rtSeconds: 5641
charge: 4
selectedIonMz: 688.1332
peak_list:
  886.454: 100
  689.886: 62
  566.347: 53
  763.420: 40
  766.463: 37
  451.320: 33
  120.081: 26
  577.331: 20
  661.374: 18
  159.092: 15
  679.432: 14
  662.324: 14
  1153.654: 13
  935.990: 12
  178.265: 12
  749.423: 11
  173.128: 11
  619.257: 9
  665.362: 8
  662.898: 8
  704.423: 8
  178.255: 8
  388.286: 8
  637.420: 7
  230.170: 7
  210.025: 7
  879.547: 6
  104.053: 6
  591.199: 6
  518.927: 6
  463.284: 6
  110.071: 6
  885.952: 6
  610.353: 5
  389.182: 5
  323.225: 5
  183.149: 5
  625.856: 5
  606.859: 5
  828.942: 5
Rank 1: [TMTpro]-VRTDITYPAGFMDVISIDK[TMTpro]
Est. probability: 99%
Mods: a TMTpro tag on the N-terminus and a TMTpro tag on K19 | Formula: C112[13C]14H203N25[15N]4O36S | Monoisotopic mass: 2748.5017 Da | Bond coverage: 12 of 18 | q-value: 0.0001 | Protein match: Small ribosomal subunit protein eS4 (Rps4x, P62702) | Protein positions: 76-94 | Protein's organism: Mus musculus
Assigned peaks:
451.320,y1
566.347,y2
679.432,y3
766.463,y4
879.547,y5
1153.654,b7
577.331,b7++
625.856,b8++
661.374,b9++
689.886,b10++
763.420,b11++
828.942,b12++
886.454,b13++
935.990,b14++
389.182,internal-YPAG
619.257,internal-PAGFMD
104.053,immonium M
120.081,immonium F

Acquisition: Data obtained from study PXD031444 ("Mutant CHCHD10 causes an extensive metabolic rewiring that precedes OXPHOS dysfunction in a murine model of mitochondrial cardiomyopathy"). Sample from Mus musculus. Sample details: material: heart. Protease: trypsin. Peptides were fragmented with HCD and the spectra were recorded on Orbitrap Fusion Lumos.